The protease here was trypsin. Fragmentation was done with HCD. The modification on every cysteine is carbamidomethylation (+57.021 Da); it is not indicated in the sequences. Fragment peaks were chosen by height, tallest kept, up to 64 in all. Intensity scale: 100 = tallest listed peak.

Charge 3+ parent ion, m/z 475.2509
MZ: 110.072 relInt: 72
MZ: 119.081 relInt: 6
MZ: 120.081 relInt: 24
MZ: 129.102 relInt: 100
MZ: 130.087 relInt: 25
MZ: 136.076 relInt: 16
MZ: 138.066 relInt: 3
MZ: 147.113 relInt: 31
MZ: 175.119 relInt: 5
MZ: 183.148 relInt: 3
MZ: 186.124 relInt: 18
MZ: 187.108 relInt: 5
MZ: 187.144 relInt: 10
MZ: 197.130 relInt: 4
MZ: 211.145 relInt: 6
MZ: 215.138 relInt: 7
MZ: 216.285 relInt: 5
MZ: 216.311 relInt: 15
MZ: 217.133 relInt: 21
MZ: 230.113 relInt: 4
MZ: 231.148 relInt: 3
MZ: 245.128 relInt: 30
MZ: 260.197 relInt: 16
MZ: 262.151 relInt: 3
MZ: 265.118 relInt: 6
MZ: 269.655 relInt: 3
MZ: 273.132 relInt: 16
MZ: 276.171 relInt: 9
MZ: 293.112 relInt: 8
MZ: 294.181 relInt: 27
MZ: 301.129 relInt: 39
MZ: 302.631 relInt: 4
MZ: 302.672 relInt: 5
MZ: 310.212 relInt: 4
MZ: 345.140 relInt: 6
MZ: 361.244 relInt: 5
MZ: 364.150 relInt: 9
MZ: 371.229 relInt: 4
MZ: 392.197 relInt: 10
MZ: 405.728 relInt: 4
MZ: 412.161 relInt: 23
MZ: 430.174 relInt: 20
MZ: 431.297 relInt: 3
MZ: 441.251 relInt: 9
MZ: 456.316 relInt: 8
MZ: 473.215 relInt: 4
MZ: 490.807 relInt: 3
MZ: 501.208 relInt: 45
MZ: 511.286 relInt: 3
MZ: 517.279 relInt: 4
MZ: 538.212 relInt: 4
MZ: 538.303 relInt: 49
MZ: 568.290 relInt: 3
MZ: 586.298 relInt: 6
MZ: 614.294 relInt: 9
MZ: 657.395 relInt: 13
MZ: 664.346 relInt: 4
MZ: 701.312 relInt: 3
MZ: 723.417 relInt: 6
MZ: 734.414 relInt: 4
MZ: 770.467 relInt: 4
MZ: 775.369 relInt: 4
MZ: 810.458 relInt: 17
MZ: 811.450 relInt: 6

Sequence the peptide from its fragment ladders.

The neutral mass calculated from the precursor m/z 475.2509 and charge 3+ is 1422.731 Da.

Beginning at water plus a proton (19.018), read the y ions from the C-terminus:
y1 147.113: +128.095 = K
y2 294.181: +147.068 = F
y3 441.251: +147.070 = F
y4 538.303: +97.052 = P
y6 723.417: +185.114 = tentatively G + K, order unknown
y7 810.458: +87.041 = S
Last y -> MH+ (whole peptide): 613.28 = a gap (residues unknown)

For the b series, read from the N-terminus and start from a proton (1.007):
b2 301.129: +300.122 = tentatively H + Y, or N + W, order unknown
b3 430.174: +129.045 = E
b4 501.208: +71.034 = A
b5 614.294: +113.086 = L/I

Reading, N- to C-terminus: {300.122}EALS{185.114}PFFK (unresolved stretches are given as masses). Read L as L or I.

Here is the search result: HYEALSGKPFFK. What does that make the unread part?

300.122 Da is HY, whose residues add up to 300.122.
185.114 Da is GK, whose residues add up to 185.116.
The peptide's calculated mass is 1422.730 Da.

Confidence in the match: confident
Peak identities: 147.11 is y1; 294.18 is y2; 441.25 is y3; 538.30 is y4; 269.66 is y4^2+; 723.42 is y6; 810.46 is y7; 405.73 is y7^2+; 301.13 is b2; 430.17 is b3; 501.21 is b4; 614.29 is b5; 129.10 is y1-18; 130.09 is y1-17; 276.17 is y2-18; 412.16 is b3-18; 273.13 is a2; 473.22 is a4; 586.30 is a5; 186.12 is int(GK); 217.13 is int(PF-28); 245.13 is int(PF); 265.12 is int(YE-28); 293.11 is int(YE); 364.15 is int(YEA); 392.20 is int(PFF); 110.07 is imm H; 120.08 is imm F; 136.08 is imm Y